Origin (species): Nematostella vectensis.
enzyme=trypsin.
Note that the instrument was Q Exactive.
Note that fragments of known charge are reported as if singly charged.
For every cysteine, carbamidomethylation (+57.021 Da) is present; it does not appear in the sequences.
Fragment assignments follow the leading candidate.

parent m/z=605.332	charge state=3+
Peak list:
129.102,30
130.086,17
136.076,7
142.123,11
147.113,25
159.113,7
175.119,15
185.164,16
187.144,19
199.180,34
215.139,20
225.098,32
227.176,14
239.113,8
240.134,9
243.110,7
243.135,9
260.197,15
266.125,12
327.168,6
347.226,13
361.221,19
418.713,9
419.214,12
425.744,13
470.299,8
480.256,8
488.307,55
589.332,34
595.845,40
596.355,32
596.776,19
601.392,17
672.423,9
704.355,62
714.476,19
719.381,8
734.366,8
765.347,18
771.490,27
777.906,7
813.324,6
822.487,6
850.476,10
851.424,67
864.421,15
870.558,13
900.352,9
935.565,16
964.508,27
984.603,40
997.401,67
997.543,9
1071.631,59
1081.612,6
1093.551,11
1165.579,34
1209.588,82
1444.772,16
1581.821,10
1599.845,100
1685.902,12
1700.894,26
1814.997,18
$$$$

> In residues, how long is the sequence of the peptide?
Residues: 15.

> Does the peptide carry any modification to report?
None.

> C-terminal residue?
Lysine, K.

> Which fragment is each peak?
mz,ion
147.113,y_1
260.197,y_2
347.226,y_3
589.332,y_5
704.355,y_6
851.424,y_7
964.508,y_8
1093.551,y_9
1599.845,y_13
1700.894,y_14
215.139,b_2
480.256,b_4
361.221,b_6(2+)
850.476,b_7
425.744,b_7(2+)
129.102,y_1-H2O
130.086,y_1-NH3
1444.772,y_12-H2O
187.144,a_2
822.487,a_7

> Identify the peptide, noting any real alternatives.
LTHQKLELFDNQSIK [0.99]